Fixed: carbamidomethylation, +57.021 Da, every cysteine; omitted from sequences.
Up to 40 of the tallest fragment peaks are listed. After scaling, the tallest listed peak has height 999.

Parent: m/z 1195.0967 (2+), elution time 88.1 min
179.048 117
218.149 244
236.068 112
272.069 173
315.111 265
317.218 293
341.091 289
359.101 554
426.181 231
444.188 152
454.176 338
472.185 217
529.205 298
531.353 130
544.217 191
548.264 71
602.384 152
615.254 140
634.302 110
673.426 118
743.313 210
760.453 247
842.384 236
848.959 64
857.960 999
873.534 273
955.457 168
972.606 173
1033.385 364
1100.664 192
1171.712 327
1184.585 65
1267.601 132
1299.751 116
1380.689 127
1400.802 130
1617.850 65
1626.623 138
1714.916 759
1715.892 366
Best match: CQSLGEPGCTQAQVLSAATIVAK
Estimated confidence: 0.98
PTMs: only the fixed ones; Formula: C99H169N29O35S2; Calculated monoisotopic mass: 2388.1777 Da; Precursor error: +0.5 ppm; Intensity explained: 65%; Bond coverage: 14 of 22; Source protein: Talin-1 (TLN1, Q9Y490); Position in protein: 1478-1500; Organism: Homo sapiens
Annotated peaks: 857.960 is y17++; 1714.916 is y17; 359.101 is b3-NH3; 1171.712 is y12; 529.205 is b5-NH3; 317.218 is y3; 873.534 is y9; 315.111 is int. PGC; 760.453 is y8; 218.149 is y2; 472.185 is b4-NH3; 1100.664 is y11; 544.217 is int. PGCTQ; 972.606 is y10; 272.069 is b2-NH3; 602.384 is y6; 615.254 is int. PGCTQA; 1400.802 is y14; 531.353 is y5; 673.426 is y7; 1299.751 is y13; 1617.850 is y16; 848.959 is y17-H2O++

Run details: Sample organism: Homo sapiens. Sample details: clinical group: rheumatoid arthritis; material: CD14+ monocytes; treatment: tocilizumab; time: 4 months; method: LC-MS/MS Q Exactive. Ions fragmented via HCD.